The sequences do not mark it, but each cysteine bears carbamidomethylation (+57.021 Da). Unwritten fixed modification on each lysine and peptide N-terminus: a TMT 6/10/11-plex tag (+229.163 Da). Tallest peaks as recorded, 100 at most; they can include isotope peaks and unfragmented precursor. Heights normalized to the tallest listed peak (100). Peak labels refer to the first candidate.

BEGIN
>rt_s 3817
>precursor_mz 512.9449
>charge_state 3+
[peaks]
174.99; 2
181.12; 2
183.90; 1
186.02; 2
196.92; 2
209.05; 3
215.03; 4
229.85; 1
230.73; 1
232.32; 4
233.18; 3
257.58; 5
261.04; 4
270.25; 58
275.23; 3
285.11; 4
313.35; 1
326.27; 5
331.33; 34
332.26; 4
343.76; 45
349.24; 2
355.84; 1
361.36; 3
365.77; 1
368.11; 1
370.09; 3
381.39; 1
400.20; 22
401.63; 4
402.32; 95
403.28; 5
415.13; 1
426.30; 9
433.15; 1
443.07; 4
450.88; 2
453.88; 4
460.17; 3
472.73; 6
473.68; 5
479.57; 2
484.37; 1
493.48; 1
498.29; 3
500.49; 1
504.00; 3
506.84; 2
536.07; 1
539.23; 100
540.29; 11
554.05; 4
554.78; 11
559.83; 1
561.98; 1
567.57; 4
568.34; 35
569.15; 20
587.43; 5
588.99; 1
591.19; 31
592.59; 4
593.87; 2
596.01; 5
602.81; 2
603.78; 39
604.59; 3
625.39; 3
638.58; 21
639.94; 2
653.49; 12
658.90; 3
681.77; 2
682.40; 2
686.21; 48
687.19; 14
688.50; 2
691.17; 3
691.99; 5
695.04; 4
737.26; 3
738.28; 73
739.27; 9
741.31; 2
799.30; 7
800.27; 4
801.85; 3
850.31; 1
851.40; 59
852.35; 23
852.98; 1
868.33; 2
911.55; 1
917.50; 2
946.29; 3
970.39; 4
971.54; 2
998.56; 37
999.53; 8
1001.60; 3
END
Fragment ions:
y1 +R 174.99
y4 +AVG 402.32
y5 2+ +H 270.25
y6 +F 686.21
y6 2+ 343.76
y7 +L 799.30
y7 2+ 400.20
b2 +TE 460.17
b3 +M 591.19
b4 +F 738.28
b5 +L 851.40
b5 2+ 426.30
b6 +F 998.56
b7 2+ +H 568.34
b9 2+ +AV 653.49
y3 or b1 331.33
y5 or y9 2+ 539.23
y10 2+ or b8 2+ 603.78
y4 iso1 403.28
y6 iso1 687.19
b4 iso1 739.27
y7 iso1 800.27
b5 iso1 852.35
b6 iso1 999.53
Ranked matches: {"TEMFLFHAVGR": "99%"}
Formula: C68[13C]4H110N17[15N]O17S

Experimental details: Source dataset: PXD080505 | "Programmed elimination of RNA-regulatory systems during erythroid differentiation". The study covers Homo sapiens and Mus musculus. The sample: material: sorted blood reticulocytes; method: TMT multiplexed, SPS-MS3 with FAIMS; fraction: BPRP fraction 05. The sample was digested using trypsin. Fragmentation: CID. Fragment masses are of low resolution, good to about 0.5 m/z.